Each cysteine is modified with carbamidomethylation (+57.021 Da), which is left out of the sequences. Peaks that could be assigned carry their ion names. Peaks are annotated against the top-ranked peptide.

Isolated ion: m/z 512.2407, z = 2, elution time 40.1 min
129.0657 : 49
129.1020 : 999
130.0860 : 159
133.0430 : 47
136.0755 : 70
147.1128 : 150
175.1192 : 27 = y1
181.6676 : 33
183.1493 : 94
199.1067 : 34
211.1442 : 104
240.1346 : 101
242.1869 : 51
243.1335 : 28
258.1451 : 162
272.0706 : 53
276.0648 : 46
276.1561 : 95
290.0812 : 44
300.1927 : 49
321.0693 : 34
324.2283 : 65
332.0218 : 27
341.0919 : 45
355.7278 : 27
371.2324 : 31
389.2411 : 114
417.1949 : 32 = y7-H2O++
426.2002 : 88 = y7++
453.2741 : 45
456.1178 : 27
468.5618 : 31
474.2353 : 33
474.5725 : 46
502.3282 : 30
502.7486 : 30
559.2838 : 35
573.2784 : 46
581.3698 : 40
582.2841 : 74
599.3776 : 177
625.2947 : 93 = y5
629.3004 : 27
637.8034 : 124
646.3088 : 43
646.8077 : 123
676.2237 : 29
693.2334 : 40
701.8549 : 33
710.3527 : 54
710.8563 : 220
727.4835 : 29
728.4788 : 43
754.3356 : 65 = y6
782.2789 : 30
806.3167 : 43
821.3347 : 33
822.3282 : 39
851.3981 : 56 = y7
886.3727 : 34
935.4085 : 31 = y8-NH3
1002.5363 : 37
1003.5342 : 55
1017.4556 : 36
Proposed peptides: {"ATPESFTDR": "probable, 90%"}
Modifications: none
Mass error: -0.0 ppm
Bonds covered: 4 of 8
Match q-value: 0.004
Source protein: DUF4185 domain-containing protein (Rv3707c, I6Y4C4)
Position in protein: 188-196
Neutral mass: 1022.467 Da
Stretches of unproven order: A1-T2, S5-D8
Further peaks fit a co-eluting peptide: LKECCDKPLLEK/3 at m/z 511.60, with y1 147.1128, b2 242.1869, y2 276.1561, b3 371.2324, y3 389.2411, y4 502.3282, y5 599.3776, b6 806.3167, y8 1002.5363

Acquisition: The sample was taken from Mycobacterium tuberculosis H37Rv. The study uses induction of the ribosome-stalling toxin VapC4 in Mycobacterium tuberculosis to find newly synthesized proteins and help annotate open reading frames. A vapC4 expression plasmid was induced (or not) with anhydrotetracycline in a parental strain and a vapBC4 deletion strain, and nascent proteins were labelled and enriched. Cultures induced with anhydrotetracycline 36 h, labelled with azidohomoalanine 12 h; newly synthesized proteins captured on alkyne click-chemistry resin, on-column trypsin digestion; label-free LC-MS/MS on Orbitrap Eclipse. The protein sample was treated with trypsin for digestion. Run on Orbitrap Eclipse.